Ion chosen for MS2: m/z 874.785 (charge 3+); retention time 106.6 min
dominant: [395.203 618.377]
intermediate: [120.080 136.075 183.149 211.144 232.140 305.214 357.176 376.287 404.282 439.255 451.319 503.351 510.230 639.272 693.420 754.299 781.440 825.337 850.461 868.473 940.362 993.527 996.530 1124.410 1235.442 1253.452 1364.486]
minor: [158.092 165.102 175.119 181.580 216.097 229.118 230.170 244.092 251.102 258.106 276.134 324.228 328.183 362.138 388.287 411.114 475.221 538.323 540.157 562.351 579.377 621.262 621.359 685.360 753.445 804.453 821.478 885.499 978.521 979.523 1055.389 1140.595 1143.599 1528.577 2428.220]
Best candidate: IDQVPIIDVM(ox)INDFGDQNQK(tmtpro)
Reliability: probable, 85%
Modifications: oxidation on M10 and a TMTpro tag on K20; Molecular formula: C108[13C]7H185N27[15N]2O38S; Calculated mass: 2621.3332 Da; Bonds covered: 8 of 19; Organism: Mus musculus
Ion assignments:
- 120.080: F immonium
- 229.118: b2
- 305.214: intact tag
- 357.176: b3
- 451.319: y1
- 562.351: y2-NH3
- 579.377: y2
- 693.420: y3
- 804.453: y4-NH3
- 821.478: y4
- 993.527: y6
- 1140.595: b10

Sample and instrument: Source organism: Mus musculus. Recorded for this sample: material: chondrocytes; extract: phosphopeptide enriched (Fe-NTA); fraction: 10. The protein sample was treated with trypsin for digestion. The instrument in this experiment was Orbitrap Fusion Lumos.